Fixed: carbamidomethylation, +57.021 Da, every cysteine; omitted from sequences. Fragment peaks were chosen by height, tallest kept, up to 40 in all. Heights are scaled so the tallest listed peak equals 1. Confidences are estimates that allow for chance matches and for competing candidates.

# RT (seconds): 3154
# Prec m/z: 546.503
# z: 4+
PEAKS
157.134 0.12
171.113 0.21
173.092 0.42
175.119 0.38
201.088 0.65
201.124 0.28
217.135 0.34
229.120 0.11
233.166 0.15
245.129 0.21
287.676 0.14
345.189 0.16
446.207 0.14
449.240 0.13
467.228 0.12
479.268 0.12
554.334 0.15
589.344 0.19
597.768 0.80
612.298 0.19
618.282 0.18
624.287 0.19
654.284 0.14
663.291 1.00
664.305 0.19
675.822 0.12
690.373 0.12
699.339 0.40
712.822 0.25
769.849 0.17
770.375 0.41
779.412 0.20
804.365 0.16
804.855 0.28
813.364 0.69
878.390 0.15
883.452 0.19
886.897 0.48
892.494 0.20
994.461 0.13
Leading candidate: AEIPFSNVMTCEDDDKRR (0.99)
Modified residues: only the fixed ones
Calculated monoisotopic mass: 2181.9783 Da
Matched intensity: 63%
Bond coverage: 11 of 17
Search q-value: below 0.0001
Assigned peaks:
173.092 → a(2)
175.119 → y(1)
201.088 → b(2)
217.135 → internal-PF-CO
245.129 → internal-PF
287.676 → y(4)++
345.189 → y(5)++
446.207 → internal-PFSN
467.228 → y(7)++
597.768 → y(9)++
654.284 → y(10)-H2O++
663.291 → y(10)++
712.822 → y(11)++
769.849 → y(12)++
804.365 → y(13)-H2O++
804.855 → y(13)-NH3++
813.364 → y(13)++
878.390 → y(14)-NH3++
886.897 → y(14)++
Looks chimeric with: AVVVNAAQLASYSQSK, charge 3, m/z 545.96; its peaks: b(2) 171.113, y(4) 449.240, b(6) 554.334, y(6) 699.339, y(7) 770.375

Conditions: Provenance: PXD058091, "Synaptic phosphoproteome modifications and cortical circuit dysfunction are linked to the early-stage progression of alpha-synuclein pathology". The sample was sourced from Mus musculus. Sample details: strain: C57; material: sensorimotor cortex homogenate; treatment: alpha-synuclein preformed fibrils; time: 3 months post-injection; extract: phosphopeptide enrichment (PolyMAC). Enzymatic digestion was performed using trypsin. Fragment spectra were generated by HCD and measured on Orbitrap Fusion Lumos.